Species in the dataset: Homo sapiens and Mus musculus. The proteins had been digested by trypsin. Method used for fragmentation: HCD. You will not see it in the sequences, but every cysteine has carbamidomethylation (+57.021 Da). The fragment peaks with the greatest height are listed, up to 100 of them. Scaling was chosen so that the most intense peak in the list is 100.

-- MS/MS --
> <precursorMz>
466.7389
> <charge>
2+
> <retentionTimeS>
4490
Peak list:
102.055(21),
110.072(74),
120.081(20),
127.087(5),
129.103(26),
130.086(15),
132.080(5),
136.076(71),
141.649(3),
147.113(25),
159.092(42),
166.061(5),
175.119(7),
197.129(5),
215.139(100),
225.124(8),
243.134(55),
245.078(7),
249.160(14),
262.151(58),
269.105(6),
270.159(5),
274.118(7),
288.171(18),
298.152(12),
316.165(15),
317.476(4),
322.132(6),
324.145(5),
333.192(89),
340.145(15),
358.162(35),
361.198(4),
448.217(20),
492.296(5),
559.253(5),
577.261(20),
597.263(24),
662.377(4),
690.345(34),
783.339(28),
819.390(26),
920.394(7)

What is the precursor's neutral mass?
931.463 Da, found by subtracting 1.00728 from the m/z and multiplying the difference by 2.

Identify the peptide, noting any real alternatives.
IELEDWK - confident, 99%

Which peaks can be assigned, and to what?
imm E at 102.06; y1-H2O at 129.10; y1-NH3 at 130.09; y1 at 147.11; imm W at 159.09; a2 at 215.14; b2-H2O at 225.12; b2 at 243.13; internal ED at 245.08; y2-NH3 at 316.17; y2 at 333.19; internal LED at 358.16; y3 at 448.22; y4-H2O at 559.25; y4 at 577.26; y5 at 690.35; y6 at 819.39

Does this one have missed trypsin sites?
No missed sites.

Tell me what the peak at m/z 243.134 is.
m/z 243.134: b2, the first 2 residues (IE), charge 1+.

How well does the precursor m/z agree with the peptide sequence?
Error in ppm: -2.0 (calculated m/z 466.7398).

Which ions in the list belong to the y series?
y1, y2, y3, y4, y5 and y6.